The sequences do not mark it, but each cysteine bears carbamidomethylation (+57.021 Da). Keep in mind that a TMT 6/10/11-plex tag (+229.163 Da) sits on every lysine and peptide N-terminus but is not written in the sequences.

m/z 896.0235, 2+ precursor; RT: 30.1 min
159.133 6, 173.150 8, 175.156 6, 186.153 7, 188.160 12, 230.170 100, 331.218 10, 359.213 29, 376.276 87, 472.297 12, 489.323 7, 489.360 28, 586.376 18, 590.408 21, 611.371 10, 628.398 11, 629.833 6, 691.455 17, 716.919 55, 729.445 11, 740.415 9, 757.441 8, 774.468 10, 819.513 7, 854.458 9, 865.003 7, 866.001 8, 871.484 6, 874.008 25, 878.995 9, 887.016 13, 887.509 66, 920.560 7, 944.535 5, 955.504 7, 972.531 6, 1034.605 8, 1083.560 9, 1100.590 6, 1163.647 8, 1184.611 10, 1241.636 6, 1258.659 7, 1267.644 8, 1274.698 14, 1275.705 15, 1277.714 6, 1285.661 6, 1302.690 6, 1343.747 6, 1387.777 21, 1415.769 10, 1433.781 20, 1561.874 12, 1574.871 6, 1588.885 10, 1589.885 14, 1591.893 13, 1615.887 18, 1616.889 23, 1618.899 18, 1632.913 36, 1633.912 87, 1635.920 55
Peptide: ELRENTQTTIK
Reliability: 99%
Competing matches: none found
PTMs: only the fixed ones; Mass error: +1.2 ppm; Intensity explained: 58%; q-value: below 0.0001; From protein: Heterogeneous nuclear ribonucleoprotein K (HNRNPK, P61978); Location: 169-179; Neutral mass: 1790.032 Da
Annotation: [(376.28, "y1"), (489.36, "y2"), (590.41, "y3"), (691.46, "y4"), (819.51, "y5"), (920.56, "y6"), (1034.61, "y7"), (1163.65, "y8"), (716.92, "y10++"), (359.21, "b1"), (472.30, "b2"), (628.40, "b3"), (757.44, "b4"), (871.48, "b5"), (972.53, "b6"), (1100.59, "b7"), (1302.69, "b9"), (1415.77, "b10"), (611.37, "b3-NH3"), (740.42, "b4-NH3"), (854.46, "b5-NH3"), (955.50, "b6-NH3"), (1083.56, "b7-NH3"), (1184.61, "b8-NH3"), (1285.66, "b9-NH3"), (331.22, "a1"), (729.45, "a4"), (944.54, "a6"), (1274.70, "a9"), (1387.78, "a10"), (887.02, "precursor-H2O++"), (887.51, "precursor-NH3++"), (230.17, "whole tag"), (1275.71, "a9 isotope")]

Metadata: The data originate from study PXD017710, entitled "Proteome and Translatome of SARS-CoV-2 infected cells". Species: Homo sapiens. Recorded for this sample: run type: fraction series; material: cells; fraction: 4. Proteolysis was carried out with trypsin. Spectra were acquired by HCD fragmentation; the instrument was Q Exactive HF.